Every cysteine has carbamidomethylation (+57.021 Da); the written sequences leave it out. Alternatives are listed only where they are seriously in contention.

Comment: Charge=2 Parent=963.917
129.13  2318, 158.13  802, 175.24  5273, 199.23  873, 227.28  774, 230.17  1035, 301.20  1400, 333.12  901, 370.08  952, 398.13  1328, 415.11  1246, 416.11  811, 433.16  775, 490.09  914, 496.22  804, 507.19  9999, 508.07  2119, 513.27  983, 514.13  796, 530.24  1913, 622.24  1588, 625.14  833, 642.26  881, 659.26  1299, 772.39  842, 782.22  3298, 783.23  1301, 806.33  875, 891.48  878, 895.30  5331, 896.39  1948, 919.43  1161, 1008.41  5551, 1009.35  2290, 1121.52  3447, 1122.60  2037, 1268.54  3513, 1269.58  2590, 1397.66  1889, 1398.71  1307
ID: KGDNDEFLLLCDGCDR
How sure: 99%
Mods: only the fixed ones
Formula: C78H123N23O30S2
Bond coverage: 11 of 15
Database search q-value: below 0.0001
From protein: Bromodomain adjacent to zinc finger domain protein 2A (BAZ2A, Q9UIF9)
Protein positions: 1684-1699
Precursor neutral mass: 1925.819 Da
Assigned peaks:
175.24 y1
507.19 y4
622.24 y5
782.22 y6
895.30 y7
1008.41 y8
1121.52 y9
1268.54 y10
1397.66 y11
301.20 b3
415.11 b4
530.24 b5
659.26 b6
806.33 b7
919.43 b8
433.16 y3-NH3
490.09 y4-NH3
398.13 b4-NH3
513.27 b5-NH3
642.26 b6-NH3
158.13 a2 or y1-NH3
508.07 y4 13C
783.23 y6 13C
896.39 y7 13C
1009.35 y8 13C
1122.60 y9 13C
1269.58 y10 13C
1398.71 y11 13C

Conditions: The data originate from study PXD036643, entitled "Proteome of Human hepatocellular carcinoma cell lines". Sampled organism(s): Homo sapiens. Sample details: run type: fraction series; strain: HCCLM3; material: cultured cells; health: hepatocellular carcinoma; medium: DMEM with 10% fetal bovine serum; extract: whole-cell lysate tryptic peptides, high-pH reversed-phase fractionated; fraction: 1. Peptides were generated by digestion with trypsin. The peptide ions were fragmented by HCD; the mass spectrometer was Q Exactive HF. Fragment masses are of low resolution, good to about 0.5 m/z.